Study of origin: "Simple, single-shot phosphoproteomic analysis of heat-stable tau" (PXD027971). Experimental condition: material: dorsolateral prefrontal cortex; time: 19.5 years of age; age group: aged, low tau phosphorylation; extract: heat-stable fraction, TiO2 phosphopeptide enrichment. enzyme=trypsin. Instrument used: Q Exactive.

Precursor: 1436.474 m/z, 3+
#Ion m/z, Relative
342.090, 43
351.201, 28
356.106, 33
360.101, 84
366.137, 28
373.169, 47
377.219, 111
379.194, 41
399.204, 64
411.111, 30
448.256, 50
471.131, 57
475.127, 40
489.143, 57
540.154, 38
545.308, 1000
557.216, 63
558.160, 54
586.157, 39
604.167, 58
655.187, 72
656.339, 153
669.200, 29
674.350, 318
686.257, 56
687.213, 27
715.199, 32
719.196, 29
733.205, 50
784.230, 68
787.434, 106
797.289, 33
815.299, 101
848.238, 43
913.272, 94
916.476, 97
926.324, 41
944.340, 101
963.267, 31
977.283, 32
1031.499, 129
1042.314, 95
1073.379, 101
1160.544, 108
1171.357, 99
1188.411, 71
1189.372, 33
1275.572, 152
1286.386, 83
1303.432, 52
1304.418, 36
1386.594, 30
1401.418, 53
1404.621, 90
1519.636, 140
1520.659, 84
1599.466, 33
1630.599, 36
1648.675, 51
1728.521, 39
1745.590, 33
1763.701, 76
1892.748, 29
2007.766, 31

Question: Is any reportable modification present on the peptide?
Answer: Yes, namely phosphorylation on S4 and phosphorylation on S12.

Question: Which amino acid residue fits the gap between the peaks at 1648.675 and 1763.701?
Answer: The spacing of 115.026 matches aspartate (D), whose residue mass is 115.027.

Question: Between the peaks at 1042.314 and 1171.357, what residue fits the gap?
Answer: It works out to 129.043, which fits glutamate (E) (residue mass 129.043).

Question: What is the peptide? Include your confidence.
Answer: KEDS[Phospho]DEEEEDDS[Phospho]EEDDEDDEDEDEDEDEIEPAVMK
Reliability: confident, 99%

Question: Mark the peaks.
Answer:
y3	377.219
y4	448.256
y5	545.308
y6	674.350
y7	787.434
y8	916.476
y9	1031.499
y10	1160.544
y11	1275.572
y12	1404.621
y13	1519.636
y14	1648.675
y15	1763.701
y16	1892.748
y17	2007.766
b3	373.169
b5	655.187
b6	784.230
b7	913.272
b8	1042.314
b9	1171.357
b10	1286.386
b11	1401.418
y6-18	656.339
y12-18	1386.594
b5-98	557.216
b6-98	686.257
b7-98	815.299
b8-98	944.340
b9-98	1073.379
b10-98	1188.411
b11-98	1303.432
b13-98	1599.466
b14-98	1728.521
int(EDD-18)	342.090
int(EDD)	360.101
int(PAVM)	399.204
int(DDED)	475.127
int(EEDD)	489.143

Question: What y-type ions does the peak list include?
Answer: y3, y4, y5, y6, y7, y8, y9, y10, y11, y12, y13, y14, y15, y16 and y17.